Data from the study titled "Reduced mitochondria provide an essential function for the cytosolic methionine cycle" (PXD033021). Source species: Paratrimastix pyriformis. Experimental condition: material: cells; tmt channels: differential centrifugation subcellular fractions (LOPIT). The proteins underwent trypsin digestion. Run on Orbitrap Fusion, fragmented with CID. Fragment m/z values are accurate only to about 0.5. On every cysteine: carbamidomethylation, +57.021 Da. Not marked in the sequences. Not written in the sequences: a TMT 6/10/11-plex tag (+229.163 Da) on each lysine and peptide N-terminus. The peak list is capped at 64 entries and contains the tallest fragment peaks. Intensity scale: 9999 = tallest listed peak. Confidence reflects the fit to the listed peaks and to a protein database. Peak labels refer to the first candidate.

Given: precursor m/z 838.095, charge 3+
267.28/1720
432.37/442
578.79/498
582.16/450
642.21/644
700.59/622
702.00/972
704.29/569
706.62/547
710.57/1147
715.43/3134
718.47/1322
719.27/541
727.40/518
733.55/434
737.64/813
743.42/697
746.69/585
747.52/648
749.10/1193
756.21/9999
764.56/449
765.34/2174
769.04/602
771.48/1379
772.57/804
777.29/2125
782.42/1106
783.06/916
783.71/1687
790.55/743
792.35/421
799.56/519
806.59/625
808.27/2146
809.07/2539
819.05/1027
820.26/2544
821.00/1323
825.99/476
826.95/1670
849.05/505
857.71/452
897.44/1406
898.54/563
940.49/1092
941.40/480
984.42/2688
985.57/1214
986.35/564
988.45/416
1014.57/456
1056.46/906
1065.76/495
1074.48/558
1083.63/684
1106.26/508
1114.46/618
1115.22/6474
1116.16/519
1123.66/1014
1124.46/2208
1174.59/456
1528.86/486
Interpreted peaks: 267.28: y(2), 715.43: b(12)²⁺, 727.40: b(5), 756.21: b(13)-H2O²⁺, 765.34: b(13)²⁺ or y(7)-NH3, 782.42: y(7), 799.56: b(14)-H2O²⁺, 808.27: b(14)²⁺, 897.44: y(8), 898.54: y(8) 13C, 940.49: b(7), 941.40: b(7) 13C, 984.42: y(9), 985.57: y(9) 13C, 1014.57: b(18)-H2O²⁺, 1083.63: y(10), 1123.66: b(20)²⁺, 1528.86: b(13)
Top candidate: AVDLVNVDTDGTVSDPFATVTF
Posterior probability: 90%
Alternatives: none close
From protein: Microtubule-associated protein (PAPYR_3485, A0ABQ8USV7)
Location: 9-30
Specificity: one end was not made by the enzyme
Stretches of unproven order: A1-V5, N6-V7, D8-T12, P16-V20, T21-F22